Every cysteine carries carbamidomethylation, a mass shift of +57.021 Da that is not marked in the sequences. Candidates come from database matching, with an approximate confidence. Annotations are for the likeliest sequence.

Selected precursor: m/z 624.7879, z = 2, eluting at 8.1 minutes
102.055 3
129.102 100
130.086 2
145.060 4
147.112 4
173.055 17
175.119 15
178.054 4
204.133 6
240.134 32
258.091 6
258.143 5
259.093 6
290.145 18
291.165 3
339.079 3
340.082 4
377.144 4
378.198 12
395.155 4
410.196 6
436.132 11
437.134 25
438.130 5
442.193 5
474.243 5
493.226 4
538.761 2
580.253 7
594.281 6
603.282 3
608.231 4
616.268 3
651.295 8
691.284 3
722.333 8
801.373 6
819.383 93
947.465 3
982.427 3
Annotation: y1 +K at 147.11; y2 +G at 204.13; y3 +S at 291.17; y4 +S at 378.20; y5 +D at 493.23; y6 +S at 580.25; y7 +A at 651.30; y8 +A at 722.33; y9 +P at 819.38; y9^2+ at 410.20; y10 +K at 947.47; y10^2+ at 474.24; y11^2+ +E at 538.76; b1 +[Carbamyl]-E at 173.06; y1-H2O at 129.10; y1-NH3 at 130.09; y9-H2O at 801.37; a1 at 145.06; precursor-NH3^2+ at 616.27; PAA internal at 240.13; EK internal at 258.14; PAASD internal at 442.19; Imm-E at 102.06
Rank 1: [Carbamyl]-EEKPAASDSSGK, 0.90
PTMs: carbamylation on the N-terminus
Error: -1.4 ppm
Bonds covered: 11 of 11
Protein: TFG protein (Tfg, Q9Z1A1)
Position in protein: 145-156
Organism: Mus musculus
Neutral mass: 1247.561 Da

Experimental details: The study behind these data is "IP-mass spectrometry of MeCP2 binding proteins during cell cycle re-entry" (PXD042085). Taxon: Mus musculus. The protein sample was treated with trypsin for digestion. Measured on Q Exactive.